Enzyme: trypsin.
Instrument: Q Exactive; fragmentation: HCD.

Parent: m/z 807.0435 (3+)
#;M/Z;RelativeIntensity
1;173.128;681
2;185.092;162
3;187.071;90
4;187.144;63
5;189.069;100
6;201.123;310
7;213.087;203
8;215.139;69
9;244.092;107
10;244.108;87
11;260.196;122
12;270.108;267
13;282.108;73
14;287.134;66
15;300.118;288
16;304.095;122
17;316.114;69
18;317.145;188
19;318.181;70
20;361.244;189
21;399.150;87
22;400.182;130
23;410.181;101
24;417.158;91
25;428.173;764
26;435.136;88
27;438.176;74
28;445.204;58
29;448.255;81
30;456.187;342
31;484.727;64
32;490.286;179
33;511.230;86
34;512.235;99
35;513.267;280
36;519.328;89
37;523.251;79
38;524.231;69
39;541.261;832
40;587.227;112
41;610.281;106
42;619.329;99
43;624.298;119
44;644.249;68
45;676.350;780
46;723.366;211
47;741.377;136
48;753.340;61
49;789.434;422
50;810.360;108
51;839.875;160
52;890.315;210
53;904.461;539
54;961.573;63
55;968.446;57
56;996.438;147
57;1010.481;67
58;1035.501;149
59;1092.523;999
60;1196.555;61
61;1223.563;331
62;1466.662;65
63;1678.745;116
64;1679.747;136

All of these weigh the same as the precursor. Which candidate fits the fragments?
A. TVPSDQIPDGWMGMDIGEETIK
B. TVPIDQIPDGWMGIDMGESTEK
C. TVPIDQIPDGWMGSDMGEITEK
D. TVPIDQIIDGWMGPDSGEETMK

Answer A: TVPSDQIPDGWMGMDIGEETIK. Per candidate, the matched b and y ions number 17 for A, 1 for B, 4 for C and 1 for D.

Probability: 99%
Interpreted peaks:
m/z 260.196: y2
m/z 361.244: y3
m/z 490.286: y4
m/z 619.329: y5
m/z 676.350: y6
m/z 789.434: y7
m/z 904.461: y8
m/z 1035.501: y9
m/z 1092.523: y10
m/z 1223.563: y11
m/z 1466.662: y13
m/z 1678.745: y15
m/z 839.875: y15(2+)
m/z 201.123: b2
m/z 741.377: b7
m/z 1010.481: b10
m/z 1196.555: b11
m/z 610.281: b6-18
m/z 723.366: b7-18
m/z 173.128: a2
m/z 185.092: internal-PS
m/z 187.071: internal-GE
m/z 187.144: internal-TI-28
m/z 189.069: internal-MG
m/z 213.087: internal-PD
m/z 215.139: internal-TI
m/z 244.092: internal-DQ
m/z 244.108: internal-GW
m/z 270.108: internal-PDG
m/z 282.108: internal-PSD-18
m/z 300.118: internal-PSD
m/z 304.095: internal-GMD
m/z 316.114: internal-GEE
m/z 417.158: internal-GEET
m/z 428.173: internal-PSDQ
m/z 435.136: internal-MGMD
m/z 456.187: internal-PDGW
m/z 541.261: internal-PSDQI
m/z 587.227: internal-PDGWM
m/z 644.249: internal-PDGWMG
m/z 1679.747: y15+i